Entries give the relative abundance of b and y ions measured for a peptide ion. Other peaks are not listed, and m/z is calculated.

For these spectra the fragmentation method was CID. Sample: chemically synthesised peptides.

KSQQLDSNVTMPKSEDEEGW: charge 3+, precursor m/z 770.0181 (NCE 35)
<peak mz="1052.479" i="100"/> b19^2 / <peak mz="1023.968" i="70"/> b18^2 / <peak mz="1076.453" i="24"/> y9 / <peak mz="959.447" i="18"/> b17^2 / <peak mz="616.801" i="12"/> b11^2 / <peak mz="538.730" i="10"/> y9^2 / <peak mz="1090.476" i="9"/> y19^2 / <peak mz="761.330" i="7"/> y13^2
<peak mz="837.412" i="6"/> b15^2 / <peak mz="1232.594" i="6"/> b11 / <peak mz="500.757" i="6"/> b9^2 / <peak mz="894.925" i="6"/> b16^2 / <peak mz="262.119" i="5"/> y2 / <peak mz="635.231" i="5"/> y5 / <peak mz="551.280" i="5"/> b10^2 / <peak mz="604.250" i="4"/> y10^2
<peak mz="1000.506" i="4"/> b9 / <peak mz="654.774" i="3"/> y11^2 / <peak mz="700.362" i="3"/> b6 / <peak mz="1308.541" i="3"/> y11 / <peak mz="729.375" i="3"/> b13^2 / <peak mz="1101.553" i="3"/> b10 / <peak mz="1207.494" i="3"/> y10 / <peak mz="851.305" i="2"/> y7
<peak mz="704.308" i="2"/> y12^2 / <peak mz="901.437" i="2"/> b8 / <peak mz="391.161" i="2"/> y3 / <peak mz="585.336" i="2"/> b5 / <peak mz="520.204" i="1"/> y4 / <peak mz="804.846" i="1"/> y14^2 / <peak mz="665.327" i="1"/> b12^2 / <peak mz="982.931" i="1"/> y17^2
<peak mz="979.400" i="1"/> y8 / <peak mz="862.359" i="1"/> y15^2 / <peak mz="472.251" i="1"/> b4 / <peak mz="344.193" i="1"/> b3 / <peak mz="787.394" i="1"/> b7 / <peak mz="772.891" i="1"/> b14^2 / <peak mz="490.204" i="1"/> y8^2 / <peak mz="451.222" i="1"/> b8^2
<peak mz="1407.610" i="1"/> y12 / <peak mz="394.201" i="1"/> b7^2 / <peak mz="216.134" i="1"/> b2 / <peak mz="1544.774" i="1"/> b14 / <peak mz="1329.647" i="1"/> b12 / <peak mz="293.171" i="1"/> b5^2

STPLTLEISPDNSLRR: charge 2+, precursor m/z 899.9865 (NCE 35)
<peak mz="645.379" i="100"/> y5 / <peak mz="805.947" i="77"/> y14^2 / <peak mz="857.459" i="22"/> y7 / <peak mz="1057.575" i="21"/> y9 / <peak mz="529.291" i="20"/> y9^2 / <peak mz="1624.854" i="19"/> b15 / <peak mz="942.514" i="17"/> b9 / <peak mz="855.482" i="13"/> b8
<peak mz="944.491" i="12"/> y8 / <peak mz="742.398" i="11"/> b7 / <peak mz="700.878" i="10"/> y12^2 / <peak mz="1154.594" i="10"/> b11 / <peak mz="650.354" i="8"/> y11^2 / <peak mz="593.812" i="8"/> y10^2 / <peak mz="856.471" i="7"/> y15^2 / <peak mz="1039.567" i="6"/> b10
<peak mz="613.356" i="5"/> b6 / <peak mz="1186.617" i="5"/> y10 / <peak mz="531.336" i="5"/> y4 / <peak mz="1400.749" i="4"/> y12 / <peak mz="757.420" i="3"/> y13^2 / <peak mz="760.406" i="3"/> y6 / <peak mz="1299.702" i="3"/> y11 / <peak mz="472.749" i="3"/> y8^2
<peak mz="286.140" i="2"/> b3 / <peak mz="444.304" i="2"/> y3 / <peak mz="500.271" i="2"/> b5 / <peak mz="399.224" i="1"/> b4 / <peak mz="1268.637" i="1"/> b12 / <peak mz="1610.886" i="1"/> y14 / <peak mz="1355.669" i="1"/> b13 / <peak mz="331.220" i="1"/> y2
<peak mz="1513.833" i="1"/> y13

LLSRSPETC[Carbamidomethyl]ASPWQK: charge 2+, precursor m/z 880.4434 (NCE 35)
<peak mz="1202.583" i="100"/> b11 / <peak mz="1203.546" i="38"/> y10 / <peak mz="558.279" i="36"/> b10^2 / <peak mz="558.303" i="36"/> y4 / <peak mz="1115.551" i="25"/> b10 / <peak mz="783.436" i="22"/> b7 / <peak mz="1485.715" i="19"/> b13 / <peak mz="977.451" i="14"/> y8
<peak mz="767.359" i="13"/> y13^2 / <peak mz="645.336" i="13"/> y5 / <peak mz="645.793" i="13"/> y11^2 / <peak mz="1290.578" i="9"/> y11 / <peak mz="1613.774" i="8"/> b14 / <peak mz="470.309" i="8"/> b4 / <peak mz="1044.514" i="7"/> b9 / <peak mz="807.391" i="7"/> b14^2
<peak mz="716.373" i="7"/> y6 / <peak mz="557.341" i="7"/> b5 / <peak mz="461.251" i="5"/> y3 / <peak mz="823.901" i="4"/> y14^2 / <peak mz="601.795" i="4"/> b11^2 / <peak mz="743.361" i="4"/> b13^2 / <peak mz="723.843" i="4"/> y12^2 / <peak mz="602.277" i="4"/> y10^2
<peak mz="489.229" i="3"/> y8^2 / <peak mz="650.322" i="2"/> b12^2 / <peak mz="654.393" i="2"/> b6 / <peak mz="275.171" i="2"/> y2 / <peak mz="884.484" i="2"/> b8 / <peak mz="1299.636" i="2"/> b12 / <peak mz="1106.494" i="2"/> y9 / <peak mz="1533.711" i="2"/> y13
<peak mz="553.750" i="1"/> y9^2 / <peak mz="392.222" i="1"/> b7^2 / <peak mz="314.207" i="1"/> b3 / <peak mz="876.403" i="1"/> y7 / <peak mz="1446.679" i="1"/> y12

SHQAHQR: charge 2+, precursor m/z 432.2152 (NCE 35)
<peak mz="639.332" i="100"/> y5 / <peak mz="424.194" i="99"/> b4 / <peak mz="225.098" i="72"/> b2 / <peak mz="511.274" i="43"/> y4 / <peak mz="388.699" i="23"/> y6^2 / <peak mz="353.157" i="22"/> b3 / <peak mz="303.178" i="17"/> y2 / <peak mz="440.236" i="15"/> y3
<peak mz="175.119" i="13"/> y1 / <peak mz="561.253" i="10"/> b5 / <peak mz="689.311" i="6"/> b6 / <peak mz="345.159" i="5"/> b6^2 / <peak mz="320.170" i="2"/> y5^2 / <peak mz="776.391" i="1"/> y6 / <peak mz="256.140" i="1"/> y4^2 / <peak mz="281.130" i="1"/> b5^2

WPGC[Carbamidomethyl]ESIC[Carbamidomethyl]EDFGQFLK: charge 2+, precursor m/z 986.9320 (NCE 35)
<peak mz="1143.514" i="100"/> y9 / <peak mz="739.414" i="89"/> y6 / <peak mz="1234.450" i="70"/> b10 / <peak mz="1343.630" i="52"/> y11 / <peak mz="854.441" i="29"/> y7 / <peak mz="1256.598" i="28"/> y10 / <peak mz="592.345" i="23"/> y5 / <peak mz="1689.725" i="20"/> y14
<peak mz="1472.673" i="20"/> y12 / <peak mz="830.350" i="17"/> b7 / <peak mz="407.265" i="12"/> y3 / <peak mz="1119.423" i="11"/> b9 / <peak mz="1566.599" i="10"/> b13 / <peak mz="630.234" i="10"/> b5 / <peak mz="1381.519" i="9"/> b11 / <peak mz="1632.703" i="7"/> y13
<peak mz="845.366" i="6"/> y14^2 / <peak mz="1786.777" i="5"/> y15 / <peak mz="1713.667" i="5"/> b14 / <peak mz="1826.751" i="5"/> b15 / <peak mz="535.324" i="4"/> y4 / <peak mz="1438.540" i="4"/> b12 / <peak mz="717.266" i="4"/> b6 / <peak mz="341.161" i="3"/> b3
<peak mz="501.191" i="3"/> b4 / <peak mz="816.855" i="2"/> y13^2 / <peak mz="672.319" i="2"/> y11^2 / <peak mz="990.381" i="2"/> b8 / <peak mz="736.840" i="1"/> y12^2 / <peak mz="284.139" i="1"/> b2 / <peak mz="572.261" i="1"/> y9^2 / <peak mz="492.245" i="1"/> y8^2

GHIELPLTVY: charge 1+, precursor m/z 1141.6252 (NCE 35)
<peak mz="960.551" i="100"/> b9 / <peak mz="550.298" i="34"/> b5 / <peak mz="861.483" i="27"/> b8 / <peak mz="592.334" i="18"/> y5 / <peak mz="760.435" i="11"/> b7 / <peak mz="705.418" i="7"/> y6 / <peak mz="437.214" i="6"/> b4 / <peak mz="647.351" i="3"/> b6
<peak mz="947.545" i="1"/> y8 / <peak mz="834.461" i="1"/> y7 / <peak mz="382.197" i="1"/> y3 / <peak mz="1084.604" i="1"/> y9 / <peak mz="495.281" i="1"/> y4

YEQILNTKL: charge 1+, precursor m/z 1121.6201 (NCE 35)
<peak mz="862.430" i="100"/> b7 / <peak mz="647.340" i="88"/> b5 / <peak mz="421.172" i="79"/> b3 / <peak mz="534.256" i="74"/> b4 / <peak mz="475.287" i="68"/> y4 / <peak mz="588.372" i="61"/> y5 / <peak mz="829.514" i="45"/> y7 / <peak mz="761.383" i="43"/> b6
<peak mz="701.456" i="31"/> y6 / <peak mz="990.525" i="30"/> b8 / <peak mz="361.245" i="6"/> y3 / <peak mz="958.557" i="5"/> y8

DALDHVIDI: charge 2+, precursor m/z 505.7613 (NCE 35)
<peak mz="764.394" i="100"/> b7 / <peak mz="247.129" i="56"/> y2 / <peak mz="879.421" i="46"/> b8 / <peak mz="440.214" i="18"/> b8^2 / <peak mz="824.451" i="8"/> y7 / <peak mz="651.310" i="8"/> b6 / <peak mz="711.367" i="8"/> y6 / <peak mz="187.071" i="5"/> b2
<peak mz="412.729" i="5"/> y7^2 / <peak mz="360.213" i="3"/> y3 / <peak mz="300.155" i="2"/> b3 / <peak mz="382.701" i="1"/> b7^2 / <peak mz="552.241" i="1"/> b5 / <peak mz="596.340" i="1"/> y5 / <peak mz="415.182" i="1"/> b4 / <peak mz="459.281" i="1"/> y4
<peak mz="448.248" i="1"/> y8^2 / <peak mz="356.187" i="1"/> y6^2 / <peak mz="326.158" i="1"/> b6^2 / <peak mz="895.488" i="1"/> y8